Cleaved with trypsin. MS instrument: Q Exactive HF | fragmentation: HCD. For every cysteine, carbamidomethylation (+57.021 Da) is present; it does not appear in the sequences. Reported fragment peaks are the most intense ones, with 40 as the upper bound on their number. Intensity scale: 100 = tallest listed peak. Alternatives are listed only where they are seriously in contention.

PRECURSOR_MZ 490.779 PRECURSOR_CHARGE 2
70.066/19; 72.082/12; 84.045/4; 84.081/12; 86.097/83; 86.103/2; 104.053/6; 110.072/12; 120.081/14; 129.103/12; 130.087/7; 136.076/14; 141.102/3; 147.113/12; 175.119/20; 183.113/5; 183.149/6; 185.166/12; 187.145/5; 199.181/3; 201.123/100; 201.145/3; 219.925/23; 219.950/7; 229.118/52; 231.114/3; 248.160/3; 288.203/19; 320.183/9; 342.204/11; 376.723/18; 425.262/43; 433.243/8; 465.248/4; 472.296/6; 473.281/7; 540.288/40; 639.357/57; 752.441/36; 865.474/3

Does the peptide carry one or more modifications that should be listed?
Nope.

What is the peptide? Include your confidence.
1. DLLVDHIR [0.99]

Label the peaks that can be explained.
a2 201.123, Imm-L/I 86.097, y5 639.357, b2 229.118, y3 425.262, y4 540.288, y6 752.441, y1 175.119, y2 288.203, y6^2+ 376.723, Imm-H 110.072, Imm-V 72.082, b3 342.204, y5^2+ 320.183, int LVDH 465.248

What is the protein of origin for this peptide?
Adenine phosphoribosyltransferase (Aprt, P12426), residues 49 to 56.